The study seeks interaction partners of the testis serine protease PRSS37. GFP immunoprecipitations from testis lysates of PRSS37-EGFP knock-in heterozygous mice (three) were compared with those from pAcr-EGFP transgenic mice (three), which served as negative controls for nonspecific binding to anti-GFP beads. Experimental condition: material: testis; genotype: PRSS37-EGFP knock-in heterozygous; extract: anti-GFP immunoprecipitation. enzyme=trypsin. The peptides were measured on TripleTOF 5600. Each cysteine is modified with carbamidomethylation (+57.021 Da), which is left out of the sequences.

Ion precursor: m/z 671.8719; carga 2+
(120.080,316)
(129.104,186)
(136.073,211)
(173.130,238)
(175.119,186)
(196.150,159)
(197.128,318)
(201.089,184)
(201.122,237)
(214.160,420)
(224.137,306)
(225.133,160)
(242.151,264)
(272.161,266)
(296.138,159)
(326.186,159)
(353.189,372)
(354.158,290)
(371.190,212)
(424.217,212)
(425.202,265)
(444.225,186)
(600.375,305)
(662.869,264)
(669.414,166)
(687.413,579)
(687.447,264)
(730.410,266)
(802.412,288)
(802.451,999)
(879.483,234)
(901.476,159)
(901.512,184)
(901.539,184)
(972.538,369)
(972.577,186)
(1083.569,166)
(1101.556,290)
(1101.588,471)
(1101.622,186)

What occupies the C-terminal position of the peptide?
That is arginine (R).

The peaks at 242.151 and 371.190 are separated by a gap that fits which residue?
Measured gap 129.039 versus residue mass 129.043: a match to glutamate (E).

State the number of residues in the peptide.
13 residues in total.

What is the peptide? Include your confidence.
QLEAVDSGLAALR (secure, 99%)

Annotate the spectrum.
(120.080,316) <unknown>
(129.104,186) <unknown>
(136.073,211) <unknown>
(173.130,238) <unknown>
(175.119,186) <y1>
(196.150,159) <unknown>
(197.128,318) <unknown>
(201.089,184) <int. EA>
(201.122,237) <unknown>
(214.160,420) <unknown>
(224.137,306) <b2-H2O>
(225.133,160) <unknown>
(242.151,264) <b2>
(272.161,266) <unknown>
(296.138,159) <unknown>
(326.186,159) <unknown>
(353.189,372) <b3-H2O>
(354.158,290) <unknown>
(371.190,212) <b3>
(424.217,212) <b4-H2O>
(425.202,265) <b4-NH3>
(444.225,186) <unknown>
(600.375,305) <y6>
(662.869,264) <precursor-H2O^2>
(669.414,166) <y7-H2O>
(687.413,579) <y7>
(687.447,264) <unknown>
(730.410,266) <unknown>
(802.412,288) <unknown>
(802.451,999) <y8>
(879.483,234) <unknown>
(901.476,159) <unknown>
(901.512,184) <y9>
(901.539,184) <unknown>
(972.538,369) <y10>
(972.577,186) <unknown>
(1083.569,166) <y11-H2O>
(1101.556,290) <unknown>
(1101.588,471) <y11>
(1101.622,186) <unknown>

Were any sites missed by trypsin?
No, none.

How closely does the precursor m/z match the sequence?
Calculation gives m/z 671.8699, hence an error of +3.0 ppm.